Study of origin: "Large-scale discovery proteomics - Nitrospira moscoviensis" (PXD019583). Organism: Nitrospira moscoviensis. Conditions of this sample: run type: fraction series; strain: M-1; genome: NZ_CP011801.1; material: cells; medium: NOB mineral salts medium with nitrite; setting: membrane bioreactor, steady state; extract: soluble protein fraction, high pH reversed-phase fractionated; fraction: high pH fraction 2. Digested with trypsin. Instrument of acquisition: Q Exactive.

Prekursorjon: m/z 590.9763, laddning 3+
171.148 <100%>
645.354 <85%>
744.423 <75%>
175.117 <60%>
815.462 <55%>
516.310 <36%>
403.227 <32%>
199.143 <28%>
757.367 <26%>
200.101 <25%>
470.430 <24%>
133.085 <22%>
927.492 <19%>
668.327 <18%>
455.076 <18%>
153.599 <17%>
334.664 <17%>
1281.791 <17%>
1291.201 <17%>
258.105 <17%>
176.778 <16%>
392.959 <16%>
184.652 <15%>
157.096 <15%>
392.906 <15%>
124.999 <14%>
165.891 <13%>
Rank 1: VVGEAETAAQAVELVER
Reliability: almost certain, 99%
Elemental formula: C75H127N21O28
Precursor error: -5.0 ppm
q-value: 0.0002
Protein match: Transcriptional regulatory protein DevR (DosR) (devR, A0A0K2G7Q0)
Protein positions: 33-49
Protein's organism: Nitrospira moscoviensis
Measured neutral mass: 1769.907 Da
Fragment matches:
175.12  y1
403.23  y3
516.31  y4
645.35  y5
744.42  y6
815.46  y7
199.14  b2
757.37  b8
668.33  b7-H2O
171.15  a2
157.10  VG internal
200.10  AQ internal
258.11  GEA internal